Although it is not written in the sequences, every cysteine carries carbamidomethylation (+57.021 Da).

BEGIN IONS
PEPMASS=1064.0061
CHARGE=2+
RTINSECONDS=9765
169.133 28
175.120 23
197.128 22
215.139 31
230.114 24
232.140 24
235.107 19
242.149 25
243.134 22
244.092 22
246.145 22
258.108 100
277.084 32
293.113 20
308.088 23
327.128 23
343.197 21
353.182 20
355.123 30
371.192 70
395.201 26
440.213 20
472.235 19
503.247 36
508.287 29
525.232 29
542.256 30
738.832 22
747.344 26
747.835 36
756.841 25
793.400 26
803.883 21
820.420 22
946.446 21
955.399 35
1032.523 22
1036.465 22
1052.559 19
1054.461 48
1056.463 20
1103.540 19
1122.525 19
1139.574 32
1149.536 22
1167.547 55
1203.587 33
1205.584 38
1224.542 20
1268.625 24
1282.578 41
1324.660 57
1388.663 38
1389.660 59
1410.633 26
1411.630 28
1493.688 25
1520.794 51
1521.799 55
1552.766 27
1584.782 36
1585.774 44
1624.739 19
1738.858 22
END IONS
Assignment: EENLGM(+15.99)HQVLDQTLQELN
Confidence: 90%
Formula: C88H143N25O34S; Calculated mass: 2125.9950 Da; Precursor error: +1.2 ppm; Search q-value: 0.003; Protein: Tropomyosin 4a (tpm4a, F1R412); Protein's organism: Danio rerio; Specificity: one end was not made by the enzyme; Residues whose order the peaks leave open: E1-G5, M6-Q8, T13-L14, Q15-E16, L17-N18
Fragment assignments:
- y2, 246.15
- y4, 503.25
- y13, 1584.78
- b8, 955.40
- b9, 1054.46
- b10, 1167.55
- b11, 1282.58
- b12, 1410.63
- b3-H2O, 355.12
- b5-H2O, 525.23
- b9-H2O, 1036.47
- b10-H2O, 1149.54
- b13-H2O, 1493.69
- b13-H2O^2+, 747.34
- b13-NH3^2+, 747.84
- b14-H2O^2+, 803.88
- QTL internal, 343.20
- LQE-H2O internal, 353.18
- LQE internal, 371.19
- b12 M+1, 1411.63
- y13 M+1, 1585.77

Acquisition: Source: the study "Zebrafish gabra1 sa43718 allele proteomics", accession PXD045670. Organism(s): Danio rerio. Recorded for this sample: material: whole brain homogenate. For digestion, trypsin was used. Source instrument: Q Exactive.